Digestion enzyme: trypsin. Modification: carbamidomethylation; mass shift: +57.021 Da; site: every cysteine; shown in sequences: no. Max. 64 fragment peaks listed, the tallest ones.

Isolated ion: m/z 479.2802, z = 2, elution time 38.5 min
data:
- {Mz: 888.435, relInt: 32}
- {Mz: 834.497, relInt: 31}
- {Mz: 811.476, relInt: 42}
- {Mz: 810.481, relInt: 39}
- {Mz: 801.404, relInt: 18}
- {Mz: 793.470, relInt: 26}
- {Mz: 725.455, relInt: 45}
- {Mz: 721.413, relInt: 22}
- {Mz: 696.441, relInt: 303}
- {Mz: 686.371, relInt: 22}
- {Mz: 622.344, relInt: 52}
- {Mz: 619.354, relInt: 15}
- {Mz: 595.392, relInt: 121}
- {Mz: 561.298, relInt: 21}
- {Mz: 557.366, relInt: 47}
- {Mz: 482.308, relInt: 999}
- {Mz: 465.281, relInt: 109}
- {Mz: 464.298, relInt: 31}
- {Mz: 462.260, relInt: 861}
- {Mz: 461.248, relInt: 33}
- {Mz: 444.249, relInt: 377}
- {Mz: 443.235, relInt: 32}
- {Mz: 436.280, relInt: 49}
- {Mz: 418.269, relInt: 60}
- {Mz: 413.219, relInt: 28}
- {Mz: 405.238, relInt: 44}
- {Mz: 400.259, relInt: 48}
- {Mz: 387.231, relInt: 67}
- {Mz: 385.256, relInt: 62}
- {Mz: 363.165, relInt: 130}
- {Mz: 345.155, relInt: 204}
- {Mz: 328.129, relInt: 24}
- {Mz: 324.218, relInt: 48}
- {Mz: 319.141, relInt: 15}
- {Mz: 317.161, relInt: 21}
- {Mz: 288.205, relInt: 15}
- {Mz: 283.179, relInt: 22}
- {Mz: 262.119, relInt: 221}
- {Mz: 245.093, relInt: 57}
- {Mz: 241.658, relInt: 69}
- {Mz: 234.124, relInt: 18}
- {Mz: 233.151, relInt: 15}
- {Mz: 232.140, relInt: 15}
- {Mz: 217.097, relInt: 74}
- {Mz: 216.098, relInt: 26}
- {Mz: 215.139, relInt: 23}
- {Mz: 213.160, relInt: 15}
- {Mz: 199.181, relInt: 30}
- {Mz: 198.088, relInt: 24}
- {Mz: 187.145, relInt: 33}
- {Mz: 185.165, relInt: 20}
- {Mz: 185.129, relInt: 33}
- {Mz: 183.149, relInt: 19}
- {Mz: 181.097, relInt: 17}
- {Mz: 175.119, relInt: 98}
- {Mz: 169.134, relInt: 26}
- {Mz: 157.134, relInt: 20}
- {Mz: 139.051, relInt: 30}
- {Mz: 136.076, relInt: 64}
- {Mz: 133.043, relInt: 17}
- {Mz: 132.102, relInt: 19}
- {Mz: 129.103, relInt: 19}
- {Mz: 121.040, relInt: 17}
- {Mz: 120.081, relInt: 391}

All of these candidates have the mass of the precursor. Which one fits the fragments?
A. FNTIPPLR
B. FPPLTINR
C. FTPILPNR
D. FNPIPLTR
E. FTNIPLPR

Choice A (FNTIPPLR). Matched b and y ions per candidate: 10 for A, 2 for B, 2 for C, 4 for D and 7 for E.

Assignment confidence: 99%
Matched peaks: F immonium at 120.08, y1 at 175.12, int TI-CO at 187.15, int NT-H2O at 198.09, int TI at 215.14, int NT at 216.10, a2 at 234.12, y4++ at 241.66, b2-NH3 at 245.09, b2 at 262.12, y2 at 288.21, b3-H2O at 345.16, b3 at 363.17, y3 at 385.26, y4-H2O at 464.30, y4-NH3 at 465.28, y4 at 482.31, y5 at 595.39, y6 at 696.44, y7 at 810.48